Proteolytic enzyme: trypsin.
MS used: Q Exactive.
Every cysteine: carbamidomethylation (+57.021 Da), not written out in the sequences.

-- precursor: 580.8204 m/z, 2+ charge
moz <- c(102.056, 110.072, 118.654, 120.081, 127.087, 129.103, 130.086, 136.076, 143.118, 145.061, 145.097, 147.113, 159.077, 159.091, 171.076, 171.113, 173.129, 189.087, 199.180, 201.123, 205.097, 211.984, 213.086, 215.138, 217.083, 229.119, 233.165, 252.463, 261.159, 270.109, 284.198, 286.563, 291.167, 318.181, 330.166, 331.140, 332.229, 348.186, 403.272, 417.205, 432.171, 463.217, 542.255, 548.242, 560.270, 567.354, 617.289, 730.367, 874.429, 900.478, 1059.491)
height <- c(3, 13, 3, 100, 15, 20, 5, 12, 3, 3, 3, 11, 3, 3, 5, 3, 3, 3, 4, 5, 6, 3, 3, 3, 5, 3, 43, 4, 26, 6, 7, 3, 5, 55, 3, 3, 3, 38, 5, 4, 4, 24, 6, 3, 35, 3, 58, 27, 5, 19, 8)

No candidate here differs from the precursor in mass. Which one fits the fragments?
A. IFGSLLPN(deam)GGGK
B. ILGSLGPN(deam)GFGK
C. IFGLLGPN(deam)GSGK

C, peptide IFGLLGPN(deam)GSGK. Number of matched b and y ions: 4 for A, 2 for B and 10 for C.

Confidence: 99%
Fragment assignments: immonium F = 120.081, y7 = 617.289, b3 = 318.181, a2 = 233.165, y4 = 348.186, y6 = 560.270, y8 = 730.367, b2 = 261.159, y5 = 463.217, y1-H2O = 129.103, y10 = 900.478, y1 = 147.113, GLL internal = 284.198, GPN(deam) internal = 270.109, FG internal = 205.097, y6-H2O = 542.255, y3 = 291.167, y1-NH3 = 130.086, GL-CO internal = 143.118, GL internal = 171.113, PN(deam) internal = 213.086, GS internal = 145.061